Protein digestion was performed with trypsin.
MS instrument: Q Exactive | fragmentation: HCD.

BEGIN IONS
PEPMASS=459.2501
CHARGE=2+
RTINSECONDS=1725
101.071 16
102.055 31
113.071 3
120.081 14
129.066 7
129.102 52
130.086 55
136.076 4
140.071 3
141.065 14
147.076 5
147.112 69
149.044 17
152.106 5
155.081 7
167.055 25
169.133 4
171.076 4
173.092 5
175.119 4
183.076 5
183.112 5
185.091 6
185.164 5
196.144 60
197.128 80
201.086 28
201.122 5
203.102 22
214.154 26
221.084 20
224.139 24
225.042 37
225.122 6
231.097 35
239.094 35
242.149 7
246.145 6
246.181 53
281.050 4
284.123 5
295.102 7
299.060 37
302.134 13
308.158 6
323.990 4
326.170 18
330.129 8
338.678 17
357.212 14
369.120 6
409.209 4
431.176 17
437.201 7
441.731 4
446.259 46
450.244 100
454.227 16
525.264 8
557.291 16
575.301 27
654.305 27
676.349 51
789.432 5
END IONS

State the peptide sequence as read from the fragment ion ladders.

Precursor m/z 459.2501, charge 2+, neutral mass 916.486 Da.

We read the y series from the C-terminus, starting from water plus a proton (19.018):
y1 147.112: +128.094 = K
y2 246.181: +99.069 = V
y4 446.259: +200.078 = possibly A + E (order not shown)
y5 575.301: +129.042 = E
y6 676.349: +101.048 = T
y7 789.432: +113.083 = L/I
Spacing between the final y ion and MH+: 128.06 = Q

Reading, N- to C-terminus: QLTE<gap 200.078>VK (unresolved stretches are given as masses). I and L are not distinguished.

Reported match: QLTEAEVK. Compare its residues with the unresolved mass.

200.078: AE, 200.080 by calculation
Whole peptide: calculated 916.487 Da, measured 916.486.

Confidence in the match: 99%
What each peak is: 101.071 a1, 102.055 imm(E), 129.102 y1-H2O, 130.086 y1-NH3, 147.112 y1, 173.092 internal EA-CO, 183.076 internal EA-H2O, 201.086 internal EA, 203.102 internal TE-CO, 214.154 a2, 224.139 b2-H2O, 225.122 b2-NH3, 231.097 internal TE, 242.149 b2, 246.181 y2, 284.123 internal TEA-H2O, 302.134 internal TEA, 326.170 b3-NH3, 330.129 internal EAE, 338.678 y6++, 357.212 y3-H2O, 431.176 internal TEAE, 446.259 y4, 450.244 parent-H2O++, 454.227 b4-H2O, 525.264 b5-H2O, 557.291 y5-H2O, 575.301 y5, 654.305 b6-H2O, 676.349 y6, 789.432 y7